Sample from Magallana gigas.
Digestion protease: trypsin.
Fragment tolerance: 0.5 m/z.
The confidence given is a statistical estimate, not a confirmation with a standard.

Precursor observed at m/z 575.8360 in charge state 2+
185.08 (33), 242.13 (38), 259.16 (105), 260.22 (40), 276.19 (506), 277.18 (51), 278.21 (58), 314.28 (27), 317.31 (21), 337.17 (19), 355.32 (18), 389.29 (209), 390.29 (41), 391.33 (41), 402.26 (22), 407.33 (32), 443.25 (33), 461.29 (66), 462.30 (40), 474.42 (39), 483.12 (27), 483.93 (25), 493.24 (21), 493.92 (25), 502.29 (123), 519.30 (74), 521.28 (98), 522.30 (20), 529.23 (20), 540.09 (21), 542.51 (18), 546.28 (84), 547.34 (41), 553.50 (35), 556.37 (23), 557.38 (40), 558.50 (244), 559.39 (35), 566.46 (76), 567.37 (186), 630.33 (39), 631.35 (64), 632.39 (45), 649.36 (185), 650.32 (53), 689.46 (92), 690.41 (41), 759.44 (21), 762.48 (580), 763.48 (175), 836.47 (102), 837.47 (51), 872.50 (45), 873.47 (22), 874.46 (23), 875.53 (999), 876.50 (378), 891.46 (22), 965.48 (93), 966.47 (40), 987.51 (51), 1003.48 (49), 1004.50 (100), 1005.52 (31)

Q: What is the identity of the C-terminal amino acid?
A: The residue is lysine (K).

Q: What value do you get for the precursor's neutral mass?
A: (m/z − 1.00728) × 2 = 1149.657 Da.

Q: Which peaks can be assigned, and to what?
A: y2-H2O at 242.13; b2-NH3 at 259.16; y2 at 260.22; b2 at 276.19; b3 or y3-H2O at 389.29; y3 at 407.33; b4 at 502.29; y4 at 521.28; y4+i at 522.30; b5 at 630.33; y5-H2O at 631.35; y5 at 649.36; y5+i at 650.32; y6 at 762.48; y6+i at 763.48; b7-NH3 at 874.46; y7 at 875.53; y7+i at 876.50; b7 at 891.46; b8-NH3 at 987.51; b8 at 1004.50; b8+i at 1005.52

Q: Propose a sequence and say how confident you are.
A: {"FQILQNFIK": "99%"}

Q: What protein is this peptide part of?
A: MACPF domain-containing protein (CGI_10008794, K1RGB4), residues 543 to 551.

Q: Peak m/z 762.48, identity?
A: m/z 762.48, ion y6, the last 6 residues (LQNFIK), charge 1+.